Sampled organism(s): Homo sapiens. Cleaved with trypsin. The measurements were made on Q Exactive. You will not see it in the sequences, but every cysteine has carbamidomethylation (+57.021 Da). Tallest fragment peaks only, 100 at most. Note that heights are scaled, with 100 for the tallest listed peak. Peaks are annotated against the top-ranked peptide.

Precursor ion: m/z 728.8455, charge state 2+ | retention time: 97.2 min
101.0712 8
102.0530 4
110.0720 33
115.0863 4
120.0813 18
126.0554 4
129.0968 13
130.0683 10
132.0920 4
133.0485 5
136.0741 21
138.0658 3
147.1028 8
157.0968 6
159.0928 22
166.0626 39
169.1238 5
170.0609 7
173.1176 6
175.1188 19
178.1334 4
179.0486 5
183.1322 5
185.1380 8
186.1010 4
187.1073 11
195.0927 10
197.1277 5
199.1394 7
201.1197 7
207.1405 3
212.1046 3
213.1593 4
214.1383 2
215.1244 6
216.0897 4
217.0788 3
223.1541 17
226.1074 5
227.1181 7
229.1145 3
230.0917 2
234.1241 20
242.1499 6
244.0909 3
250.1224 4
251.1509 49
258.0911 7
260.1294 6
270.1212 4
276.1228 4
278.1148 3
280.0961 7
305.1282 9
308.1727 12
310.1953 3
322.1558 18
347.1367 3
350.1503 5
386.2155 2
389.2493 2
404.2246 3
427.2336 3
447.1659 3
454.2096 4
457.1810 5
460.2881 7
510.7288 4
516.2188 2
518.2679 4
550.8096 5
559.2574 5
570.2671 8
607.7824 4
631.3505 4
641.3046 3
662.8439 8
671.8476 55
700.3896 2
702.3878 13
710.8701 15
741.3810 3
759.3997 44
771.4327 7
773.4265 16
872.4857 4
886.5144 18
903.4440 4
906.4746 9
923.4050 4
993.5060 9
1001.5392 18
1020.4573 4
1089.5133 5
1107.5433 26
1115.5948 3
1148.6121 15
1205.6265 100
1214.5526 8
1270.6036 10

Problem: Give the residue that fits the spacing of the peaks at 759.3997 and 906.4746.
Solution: The step is 147.0749; phenylalanine (F) has residue mass 147.0684 and matches it.

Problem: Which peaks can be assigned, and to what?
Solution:
175.1188,y1
389.2493,y3
460.2881,y4
759.3997,y7
906.4746,y8
993.5060,y9
1107.5433,y10
1270.6036,y11
350.1503,b2
447.1659,b3-NH3
322.1558,a2
120.0813,Imm-F
136.0741,Imm-Y
159.0928,Imm-W

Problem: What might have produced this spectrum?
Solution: WYNSFPSDATLR (99%)

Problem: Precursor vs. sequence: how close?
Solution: Using the theoretical m/z of 728.8464, one obtains an error of -1.3 ppm.

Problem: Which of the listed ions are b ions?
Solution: b2.

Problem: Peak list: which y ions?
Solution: y1, y3, y4, y7, y8, y9, y10 and y11.

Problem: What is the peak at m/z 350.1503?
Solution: That peak, m/z 350.1503, is b2: the first 2 residues (WY), charge 1+.